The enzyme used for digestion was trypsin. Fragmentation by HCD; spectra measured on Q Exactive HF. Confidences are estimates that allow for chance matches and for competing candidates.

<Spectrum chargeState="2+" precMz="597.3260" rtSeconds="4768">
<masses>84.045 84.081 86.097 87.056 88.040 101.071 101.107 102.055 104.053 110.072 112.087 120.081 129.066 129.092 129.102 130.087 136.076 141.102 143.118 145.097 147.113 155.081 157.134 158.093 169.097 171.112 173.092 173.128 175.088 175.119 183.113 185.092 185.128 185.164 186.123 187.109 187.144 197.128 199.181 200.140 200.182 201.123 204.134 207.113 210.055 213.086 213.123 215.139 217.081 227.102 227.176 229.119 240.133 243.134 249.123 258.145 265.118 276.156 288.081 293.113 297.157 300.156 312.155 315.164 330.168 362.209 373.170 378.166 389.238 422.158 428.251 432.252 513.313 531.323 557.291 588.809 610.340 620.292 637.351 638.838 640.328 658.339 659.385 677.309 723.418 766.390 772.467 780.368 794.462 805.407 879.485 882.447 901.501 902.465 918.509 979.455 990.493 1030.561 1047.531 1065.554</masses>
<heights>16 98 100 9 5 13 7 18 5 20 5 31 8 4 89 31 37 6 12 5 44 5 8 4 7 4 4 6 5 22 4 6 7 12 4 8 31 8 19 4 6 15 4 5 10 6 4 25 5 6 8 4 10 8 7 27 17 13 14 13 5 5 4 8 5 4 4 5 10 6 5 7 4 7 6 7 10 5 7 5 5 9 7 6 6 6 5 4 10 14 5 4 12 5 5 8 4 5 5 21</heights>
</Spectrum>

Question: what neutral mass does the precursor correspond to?
1192.637 Da = 2 × (m/z − 1.00728).

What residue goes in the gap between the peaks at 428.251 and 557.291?
The spacing of 129.040 matches glutamate (E), whose residue mass is 129.043.

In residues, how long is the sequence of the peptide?
The peptide has 10 residues.

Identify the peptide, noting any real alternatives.
KGEIETFLEK
Posterior probability: 99%
Competing matches: none

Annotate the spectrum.
E-H2O immonium 84.045, K-NH3 immonium 84.081, L/I immonium 86.097, a1 101.107, E immonium 102.055, F immonium 120.081, y1-H2O 129.102, y1-NH3 130.087, y1 147.113, b2-NH3 169.097, b2 186.123, y2-H2O 258.145, y2 276.156, b3-H2O 297.157, internal-GEI 300.156, b3 315.164, internal-TFL 362.209, internal-ETF 378.166, y3 389.238, b4 428.251, b5 557.291, precursor-NH3^2 588.809, y5 637.351, b6-H2O 640.328, b6 658.339, y6 766.390, b7 805.407, y7 879.485, b8 918.509, b9 1047.531, y9 1065.554

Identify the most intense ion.
m/z 86.097 corresponds to L/I immonium, i.e. the immonium ion of leucine or isoleucine.